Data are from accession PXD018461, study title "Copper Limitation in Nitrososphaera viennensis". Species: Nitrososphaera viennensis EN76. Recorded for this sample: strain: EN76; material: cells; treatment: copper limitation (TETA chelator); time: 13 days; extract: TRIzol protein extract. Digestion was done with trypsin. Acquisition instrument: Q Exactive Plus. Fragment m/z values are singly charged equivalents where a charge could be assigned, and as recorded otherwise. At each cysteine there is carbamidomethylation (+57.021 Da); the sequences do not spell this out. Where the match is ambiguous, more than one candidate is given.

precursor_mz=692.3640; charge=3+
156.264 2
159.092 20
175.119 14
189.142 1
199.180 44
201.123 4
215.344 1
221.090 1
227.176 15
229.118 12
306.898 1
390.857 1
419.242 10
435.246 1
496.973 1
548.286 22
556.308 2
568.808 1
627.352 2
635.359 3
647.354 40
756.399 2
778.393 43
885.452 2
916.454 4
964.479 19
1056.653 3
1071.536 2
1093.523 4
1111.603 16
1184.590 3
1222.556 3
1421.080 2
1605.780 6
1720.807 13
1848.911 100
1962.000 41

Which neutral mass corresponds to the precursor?
It comes to 2074.070 Da, via (m/z − 1.00728) × 3.

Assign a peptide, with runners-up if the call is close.
#1 ILKDRVQEEWMVEMLR (0.99)

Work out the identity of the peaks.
{"imm. W": 159.09, "y1": 175.12, "a2": 199.18, "internal-VE-28": 201.12, "b2": 227.18, "internal-VE": 229.12, "y3": 419.24, "y4": 548.29, "b9^2": 556.31, "y5": 647.35, "y6": 778.39, "y14-17^2": 916.45, "y7": 964.48, "y8": 1093.52, "b9": 1111.60, "y9": 1222.56, "y12": 1605.78, "y13": 1720.81, "y14": 1848.91, "y15": 1962.00}

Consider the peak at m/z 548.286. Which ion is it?
At m/z 548.286 the ion is y4, which denotes the last 4 residues (EMLR), charge 1+.

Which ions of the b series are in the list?
b2 and b9.

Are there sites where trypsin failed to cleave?
After K3 and R5; 2 in total.

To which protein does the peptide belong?
Anhydromevalonate phosphate decarboxylase (NVIE_013060, A0A060HPR1), residues 259 to 274.